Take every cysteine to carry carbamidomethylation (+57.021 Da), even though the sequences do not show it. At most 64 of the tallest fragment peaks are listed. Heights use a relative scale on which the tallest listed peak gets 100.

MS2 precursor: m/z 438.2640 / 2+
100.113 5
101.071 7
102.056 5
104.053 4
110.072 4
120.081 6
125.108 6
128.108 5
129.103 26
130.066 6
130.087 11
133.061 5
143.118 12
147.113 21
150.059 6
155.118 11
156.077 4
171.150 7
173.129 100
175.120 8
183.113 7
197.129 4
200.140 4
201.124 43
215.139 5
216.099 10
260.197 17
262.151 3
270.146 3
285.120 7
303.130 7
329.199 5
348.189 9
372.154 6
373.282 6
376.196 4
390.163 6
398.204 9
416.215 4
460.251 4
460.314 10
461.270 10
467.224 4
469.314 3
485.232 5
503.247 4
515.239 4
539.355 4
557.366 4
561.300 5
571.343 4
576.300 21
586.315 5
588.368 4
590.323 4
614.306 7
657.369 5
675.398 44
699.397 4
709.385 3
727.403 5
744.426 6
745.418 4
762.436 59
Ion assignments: y1 +K (147.113) | y2 +L (260.197) | y3 +L (373.282) | y4 +S (460.314) | y5 +Q (588.368) | y7 +SS (762.436) | b2 +LS (201.124) | b4 +SQ (416.215) | b5 +S (503.247) | y1-H2O (129.103) | y1-NH3 (130.087) | y5-NH3 (571.343) | y6-H2O 2+ (329.199) | y7-H2O (744.426) | y7-NH3 (745.418) | b2-H2O (183.113) | b3-H2O (270.146) | b4-H2O (398.204) | b5-H2O (485.232) | a2 (173.129) | int SQ (216.099) | int SSQ-H2O (285.120) | int SSQ (303.130) | int SSQS (390.163) | Imm-Q (101.071)
Putative peptide: LSSQSLLK
Posterior probability: 99%
PTMs: none; Calculated monoisotopic mass: 874.5124 Da; Explained intensity: 59%; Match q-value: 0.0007; Measured neutral mass: 874.513 Da; Stretches of unproven order: none

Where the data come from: Protease used: trypsin. Note that the data were acquired on Q Exactive HF with HCD fragmentation.